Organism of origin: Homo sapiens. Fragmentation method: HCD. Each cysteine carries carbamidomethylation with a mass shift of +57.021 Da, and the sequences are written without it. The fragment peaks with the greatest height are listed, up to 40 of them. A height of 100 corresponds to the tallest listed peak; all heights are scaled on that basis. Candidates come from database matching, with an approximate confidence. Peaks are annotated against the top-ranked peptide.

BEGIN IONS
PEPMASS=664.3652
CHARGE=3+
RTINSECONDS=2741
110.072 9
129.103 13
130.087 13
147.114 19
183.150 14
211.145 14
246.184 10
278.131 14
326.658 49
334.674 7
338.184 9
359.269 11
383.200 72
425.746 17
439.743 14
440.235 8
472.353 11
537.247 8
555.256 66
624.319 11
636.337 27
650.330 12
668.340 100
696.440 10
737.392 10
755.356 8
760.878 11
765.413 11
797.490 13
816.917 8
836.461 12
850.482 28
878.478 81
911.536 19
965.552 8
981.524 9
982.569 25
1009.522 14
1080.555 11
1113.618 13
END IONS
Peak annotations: 147.114 (y1 +K), 246.184 (y2 +V), 359.269 (y3 +L), 472.353 (y4 +I), 696.440 (y6 +SH), 797.490 (y7 +T), 911.536 (y8 +N), 982.569 (y9 +A), 1113.618 (y10 +M), 555.256 (b5), 278.131 (b5++), 668.340 (b6 +L), 334.674 (b6++), 383.200 (b7++ +P), 878.478 (b8 +L), 439.743 (b8++), 1009.522 (b9 +M), 1080.555 (b10 +A), 816.917 (b15++), 129.103 (y1-H2O), 130.087 (y1-NH3), 965.552 (y9-NH3), 537.247 (b5-H2O), 650.330 (b6-H2O), 850.482 (a8), 981.524 (a9), 183.150 (int. LP-CO), 211.145 (int. LP), 338.184 (int. SHI), 110.072 (immonium H)
Top hit: PARDDLPLMANTSHILVK
How sure: 99%
Alternatives: -
Elemental formula: C87H147N25O26S
Explained intensity: 80%
From protein: Aminopeptidase O (AOPEP, Q8N6M6)
Position in protein: 7-24
Organism: Homo sapiens
Observed mass: 1990.074 Da